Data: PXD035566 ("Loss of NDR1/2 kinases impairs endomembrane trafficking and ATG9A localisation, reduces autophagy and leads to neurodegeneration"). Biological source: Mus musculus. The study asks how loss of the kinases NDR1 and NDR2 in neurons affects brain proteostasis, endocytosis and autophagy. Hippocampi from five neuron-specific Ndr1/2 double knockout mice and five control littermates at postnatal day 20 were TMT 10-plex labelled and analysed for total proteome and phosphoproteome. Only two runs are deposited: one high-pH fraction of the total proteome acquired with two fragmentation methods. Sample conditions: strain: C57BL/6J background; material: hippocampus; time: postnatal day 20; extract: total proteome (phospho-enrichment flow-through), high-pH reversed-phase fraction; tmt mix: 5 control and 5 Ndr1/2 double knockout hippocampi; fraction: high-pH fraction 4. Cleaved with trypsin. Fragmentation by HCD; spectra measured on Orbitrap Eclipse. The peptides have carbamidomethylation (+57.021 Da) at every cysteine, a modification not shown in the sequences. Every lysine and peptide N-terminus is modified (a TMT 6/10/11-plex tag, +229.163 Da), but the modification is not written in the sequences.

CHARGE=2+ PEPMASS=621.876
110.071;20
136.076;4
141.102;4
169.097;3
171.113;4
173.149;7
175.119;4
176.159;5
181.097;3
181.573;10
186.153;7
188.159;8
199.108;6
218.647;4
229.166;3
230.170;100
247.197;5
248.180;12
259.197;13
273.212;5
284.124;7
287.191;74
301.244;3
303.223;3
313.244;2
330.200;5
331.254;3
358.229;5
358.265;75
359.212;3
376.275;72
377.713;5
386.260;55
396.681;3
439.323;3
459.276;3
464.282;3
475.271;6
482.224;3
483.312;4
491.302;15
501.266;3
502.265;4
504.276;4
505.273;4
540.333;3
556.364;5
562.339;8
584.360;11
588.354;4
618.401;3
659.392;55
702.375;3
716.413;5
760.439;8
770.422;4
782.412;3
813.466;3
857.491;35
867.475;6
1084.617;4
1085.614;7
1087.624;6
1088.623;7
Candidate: GVPTPADK, probability 99%
Chemical formula: C50[13C]8H97N11[15N]2O16
Calculated monoisotopic mass: 1241.7385 Da
Share of listed intensity explained: 74%
Bonds covered: 7 of 7
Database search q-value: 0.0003
Organism: Mus musculus
Neutral mass: 1241.737 Da
Order not shown by the fragments: none
Matched peaks: 376.28 [y1], 491.30 [y2], 562.34 [y3], 659.39 [y4], 330.20 [y4^2], 760.44 [y5], 857.49 [y6], 287.19 [b1], 386.26 [b2], 483.31 [b3], 584.36 [b4], 867.48 [b7], 259.20 [a1], 358.27 [a2], 556.36 [a4], 141.10 [internal PA-CO], 169.10 [internal PA], 171.11 [internal PT-CO], 181.10 [internal PT-H2O], 199.11 [internal PT], 284.12 [internal PAD], 482.22 [internal PTPAD], 230.17 [tag ion]